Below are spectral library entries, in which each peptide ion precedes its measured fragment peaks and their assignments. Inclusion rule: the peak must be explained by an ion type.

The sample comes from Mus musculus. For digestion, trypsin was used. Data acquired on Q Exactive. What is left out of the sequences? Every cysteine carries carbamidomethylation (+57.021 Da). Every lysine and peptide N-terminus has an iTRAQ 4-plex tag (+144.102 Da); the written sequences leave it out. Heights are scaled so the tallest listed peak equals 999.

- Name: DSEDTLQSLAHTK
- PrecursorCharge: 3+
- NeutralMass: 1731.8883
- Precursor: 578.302
Mass	RelativeIntensity	annotation
101.071	101	Imm-Q
110.072	284	Imm-H
145.108	204	whole tag
209.104	92	AH internal
239.114	64	HT internal
256.159	168	y3-H2O++
260.137	127	b1
265.165	175	y3++
291.215	599	y1
291.678	68	y4-H2O++
300.683	63	y4++
347.169	43	b2
374.252	105	y2-H2O
392.263	999	y2
448.216	43	a3
456.258	41	y7-NH3++
476.212	181	b3
511.312	164	y3-H2O
529.322	395	y3
582.349	76	y4-H2O
591.239	659	b4
600.360	284	y4
674.276	471	b5-H2O
692.287	662	b5
713.444	71	y5
777.376	60	a6
782.466	43	y6-H2O
787.361	142	b6-H2O
800.477	143	y6
805.372	248	b6
911.510	65	y7-NH3
933.430	99	b7
1002.452	107	b8-H2O
1020.462	53	b8
Reliability: confident, 99%

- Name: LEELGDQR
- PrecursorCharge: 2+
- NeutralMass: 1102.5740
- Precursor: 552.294
Mass	RelativeIntensity	annotation
102.055	97	Imm-E
112.087	49	Imm-R-NH3
145.108	417	whole tag
158.092	105	y1-NH3
175.119	561	y1
230.197	90	a1
258.194	182	b1
285.167	56	y2-H2O
286.152	130	y2-NH3
303.177	999	y2
387.236	80	b2
488.285	72	a3
516.279	236	b3
588.309	106	y5
629.364	71	b4
686.389	65	b5
717.350	102	y6
801.412	173	b6
846.396	184	y7
Reliability: confident, 99%

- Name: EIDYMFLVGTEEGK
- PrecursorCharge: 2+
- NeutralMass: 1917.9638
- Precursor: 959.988
Mass	RelativeIntensity	annotation
120.080	47	Imm-F
136.075	110	Imm-Y
145.108	226	whole tag
246.157	327	a1
251.121	33	MF-CO internal
274.151	337	b1
279.097	63	DY internal
279.115	46	MF internal
291.214	311	y1
348.236	497	y2
359.240	37	a2
387.236	169	b2
410.138	100	DYM internal
459.268	90	y3-H2O
477.279	208	y3
484.251	36	b3-H2O
502.263	999	b3
588.313	32	y4-H2O
606.323	115	y4
637.332	104	a4
665.326	428	b4
707.366	73	y5
746.377	91	y6-H2O
764.391	334	y6
768.375	53	a5
796.366	271	b5
863.458	130	y7
943.436	92	b6
976.544	85	y8
1123.606	56	y9
Reliability: confident, 99%